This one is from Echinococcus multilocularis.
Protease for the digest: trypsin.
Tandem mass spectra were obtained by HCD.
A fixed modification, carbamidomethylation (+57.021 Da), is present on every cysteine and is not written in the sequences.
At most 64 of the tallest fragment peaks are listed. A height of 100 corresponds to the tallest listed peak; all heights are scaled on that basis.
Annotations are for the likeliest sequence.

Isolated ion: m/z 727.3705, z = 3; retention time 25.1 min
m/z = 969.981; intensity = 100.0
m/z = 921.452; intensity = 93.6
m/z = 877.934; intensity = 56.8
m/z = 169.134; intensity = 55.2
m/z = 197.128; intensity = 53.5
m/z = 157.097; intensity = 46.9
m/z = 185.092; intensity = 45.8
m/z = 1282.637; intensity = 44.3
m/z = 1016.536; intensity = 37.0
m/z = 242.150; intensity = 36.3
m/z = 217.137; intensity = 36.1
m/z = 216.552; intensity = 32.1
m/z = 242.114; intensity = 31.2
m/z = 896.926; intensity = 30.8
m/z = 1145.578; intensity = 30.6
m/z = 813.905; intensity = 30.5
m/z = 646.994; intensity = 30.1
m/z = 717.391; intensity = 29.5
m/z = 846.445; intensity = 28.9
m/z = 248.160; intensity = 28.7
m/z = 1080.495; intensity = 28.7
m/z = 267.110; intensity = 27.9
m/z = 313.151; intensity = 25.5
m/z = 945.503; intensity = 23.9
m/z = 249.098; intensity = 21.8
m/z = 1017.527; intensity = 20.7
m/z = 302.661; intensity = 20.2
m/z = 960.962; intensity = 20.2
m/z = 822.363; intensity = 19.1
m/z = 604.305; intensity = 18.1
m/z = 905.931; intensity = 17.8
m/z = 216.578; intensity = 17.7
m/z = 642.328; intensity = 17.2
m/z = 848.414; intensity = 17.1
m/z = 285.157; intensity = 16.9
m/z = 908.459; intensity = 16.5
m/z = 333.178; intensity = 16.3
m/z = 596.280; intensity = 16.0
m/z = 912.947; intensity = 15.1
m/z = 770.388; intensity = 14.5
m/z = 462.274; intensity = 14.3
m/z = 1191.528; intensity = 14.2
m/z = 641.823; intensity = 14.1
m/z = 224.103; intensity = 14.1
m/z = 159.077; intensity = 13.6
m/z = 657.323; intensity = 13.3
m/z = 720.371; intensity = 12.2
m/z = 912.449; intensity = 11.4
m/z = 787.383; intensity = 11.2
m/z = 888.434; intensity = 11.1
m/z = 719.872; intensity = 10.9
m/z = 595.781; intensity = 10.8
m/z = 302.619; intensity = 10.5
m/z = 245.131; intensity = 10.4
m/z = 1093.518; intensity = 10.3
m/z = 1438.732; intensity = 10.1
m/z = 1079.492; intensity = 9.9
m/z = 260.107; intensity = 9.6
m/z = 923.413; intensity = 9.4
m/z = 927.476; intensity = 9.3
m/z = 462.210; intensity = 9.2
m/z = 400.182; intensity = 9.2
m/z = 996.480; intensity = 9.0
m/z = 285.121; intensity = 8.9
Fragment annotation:
157.097 → int(GV)
159.077 → int(AS)
169.134 → int(VP-CO)
185.092 → int(PS)
197.128 → int(VP)
224.103 → int(PSG-H2O)
242.114 → int(PSG)
242.150 → b3+
249.098 → int(HE-H2O)
267.110 → int(HE)
302.661 → y5++
313.151 → int(PSGA)
333.178 → y3+
400.182 → int(PSGAS)
604.305 → y5+
641.823 → y11++
642.328 → y11++ M+1
717.391 → y6+
719.872 → y13++
720.371 → y13++ M+1
770.388 → y14++
813.905 → y15++
846.445 → y7+
877.934 → y17++
912.449 → y18-H2O++
912.947 → y18-NH3++
921.452 → y18++
927.476 → y8-H2O+
945.503 → y8+
960.962 → y19-H2O++
969.981 → y19++
1016.536 → y9+
1017.527 → b12-H2O+
1145.578 → y10+
1282.637 → y11+
1438.732 → y13+
Potential peptides: {"AAVPSGASTGVHEAVELRDADK": "confident"}
PTMs: none; Molecular formula: C91H150N28O34; Precursor error: +1.3 ppm; Backbone bonds with an ion: 14 of 21; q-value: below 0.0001; Source protein: Enolase (EmuJ_000514200, A0A068Y6F2); Residues: 33-54; Protein's organism: Echinococcus multilocularis; Observed mass: 2179.090 Da